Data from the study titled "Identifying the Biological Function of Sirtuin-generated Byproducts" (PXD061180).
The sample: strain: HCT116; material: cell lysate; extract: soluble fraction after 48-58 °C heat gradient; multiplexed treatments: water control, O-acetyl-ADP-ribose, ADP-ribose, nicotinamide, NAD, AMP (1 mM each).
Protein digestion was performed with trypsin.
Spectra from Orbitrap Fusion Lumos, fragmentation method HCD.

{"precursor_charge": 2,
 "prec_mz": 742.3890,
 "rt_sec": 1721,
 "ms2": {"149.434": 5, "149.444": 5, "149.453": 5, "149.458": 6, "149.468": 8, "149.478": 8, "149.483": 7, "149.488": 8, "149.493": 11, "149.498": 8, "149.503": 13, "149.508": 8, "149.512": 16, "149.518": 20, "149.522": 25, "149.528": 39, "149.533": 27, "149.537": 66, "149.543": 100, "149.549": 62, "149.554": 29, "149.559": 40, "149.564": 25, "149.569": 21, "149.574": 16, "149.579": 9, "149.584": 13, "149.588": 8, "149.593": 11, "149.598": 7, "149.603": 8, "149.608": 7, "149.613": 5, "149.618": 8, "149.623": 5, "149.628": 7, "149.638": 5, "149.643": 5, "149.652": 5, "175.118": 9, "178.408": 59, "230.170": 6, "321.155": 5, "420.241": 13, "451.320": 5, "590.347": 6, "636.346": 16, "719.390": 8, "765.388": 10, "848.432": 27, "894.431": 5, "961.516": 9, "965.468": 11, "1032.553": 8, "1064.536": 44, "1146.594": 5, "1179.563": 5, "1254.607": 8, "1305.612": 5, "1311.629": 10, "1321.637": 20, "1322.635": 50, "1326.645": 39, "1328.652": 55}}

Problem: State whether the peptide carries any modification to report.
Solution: Yes, this peptide carries a TMTpro tag on the N-terminus.

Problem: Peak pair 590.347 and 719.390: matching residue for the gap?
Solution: The gap equals 129.043 and corresponds to glutamate (E), which has a residue mass of 129.043.

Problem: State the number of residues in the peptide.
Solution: Length: 10 residues.

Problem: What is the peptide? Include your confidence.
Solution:
1. [TMTpro]-DVAEEIANYR - 99%

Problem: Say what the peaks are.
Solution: {"y1": 175.12, "y2-NH3": 321.16, "b1": 420.24, "b3": 590.35, "y5": 636.35, "b4": 719.39, "y6": 765.39, "b5": 848.43, "y7": 894.43, "b6": 961.52, "y8": 965.47, "b7": 1032.55, "y9": 1064.54, "b8": 1146.59}

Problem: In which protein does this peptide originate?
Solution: Spectrin beta chain, non-erythrocytic 1 (SPTBN1, Q01082), residues 788 to 797.

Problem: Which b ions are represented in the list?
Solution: b1, b3, b4, b5, b6, b7 and b8.